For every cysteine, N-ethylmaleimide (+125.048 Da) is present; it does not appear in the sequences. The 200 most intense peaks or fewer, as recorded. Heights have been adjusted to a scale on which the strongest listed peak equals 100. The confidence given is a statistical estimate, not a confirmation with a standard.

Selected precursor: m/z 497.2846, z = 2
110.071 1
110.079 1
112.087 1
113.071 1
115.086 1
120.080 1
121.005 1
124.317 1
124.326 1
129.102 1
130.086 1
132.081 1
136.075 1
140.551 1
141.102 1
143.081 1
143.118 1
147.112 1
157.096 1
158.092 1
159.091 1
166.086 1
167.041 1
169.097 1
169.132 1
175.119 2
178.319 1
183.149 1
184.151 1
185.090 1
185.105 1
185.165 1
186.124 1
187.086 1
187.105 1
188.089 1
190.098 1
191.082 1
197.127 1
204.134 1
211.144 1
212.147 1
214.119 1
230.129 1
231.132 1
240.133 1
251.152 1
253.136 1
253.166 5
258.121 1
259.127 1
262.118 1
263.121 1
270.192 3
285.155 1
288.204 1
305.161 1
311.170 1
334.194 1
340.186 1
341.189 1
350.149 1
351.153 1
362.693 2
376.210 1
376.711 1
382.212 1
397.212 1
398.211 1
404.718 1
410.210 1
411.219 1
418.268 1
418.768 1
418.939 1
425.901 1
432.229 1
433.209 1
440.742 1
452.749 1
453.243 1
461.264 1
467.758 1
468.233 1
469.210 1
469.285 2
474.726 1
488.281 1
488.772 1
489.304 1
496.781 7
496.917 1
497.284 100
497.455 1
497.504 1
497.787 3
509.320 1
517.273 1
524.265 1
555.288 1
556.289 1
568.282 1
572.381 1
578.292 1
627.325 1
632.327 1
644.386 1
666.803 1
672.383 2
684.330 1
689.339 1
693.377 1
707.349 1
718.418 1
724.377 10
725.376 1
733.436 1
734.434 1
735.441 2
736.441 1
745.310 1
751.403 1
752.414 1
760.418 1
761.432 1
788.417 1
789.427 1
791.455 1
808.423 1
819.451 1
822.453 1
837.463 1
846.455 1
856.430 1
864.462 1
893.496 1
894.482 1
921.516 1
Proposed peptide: LRPAAYFR 0.99
Chemical formula: C47H72N14O10
Theoretical neutral mass: 992.5556 Da
Share of listed intensity explained: 76%
Bonds covered: 7 of 7
Precursor neutral mass: 992.555 Da
Termini: one end was not made by the enzyme
Fragment assignments:
m/z 175.119: y1
m/z 556.289: y4
m/z 627.325: y5
m/z 724.377: y6
m/z 362.693: y6^2
m/z 440.742: y7^2
m/z 270.192: b2
m/z 509.320: b5
m/z 672.383: b6
m/z 819.451: b7
m/z 158.092: y1-NH3
m/z 305.161: y2-NH3
m/z 707.349: y6-NH3
m/z 432.229: y7-NH3^2
m/z 253.166: b2-NH3
m/z 644.386: a6
m/z 791.455: a7
m/z 488.281: parent-H2O^2
m/z 488.772: parent-NH3^2
m/z 497.284: parent^2
m/z 115.086: AA-CO internal
m/z 141.102: PA-CO internal
m/z 143.081: AA internal
m/z 169.097: PA internal
m/z 240.133: PAA internal
m/z 112.087: imm R-NH3
m/z 120.080: imm F
m/z 136.075: imm Y
m/z 497.787: parent^2 13C
m/z 725.376: y6 13C

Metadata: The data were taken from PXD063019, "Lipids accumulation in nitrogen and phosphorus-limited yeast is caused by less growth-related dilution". The study's record names Yarrowia lipolytica and Rhodotorula toruloides. Sample conditions: strain: IFO0880; material: cells; method: label-free data-dependent acquisition, Orbitrap Fusion Lumos. Peptides were produced with trypsin as the protease. Peptide fragmentation: HCD.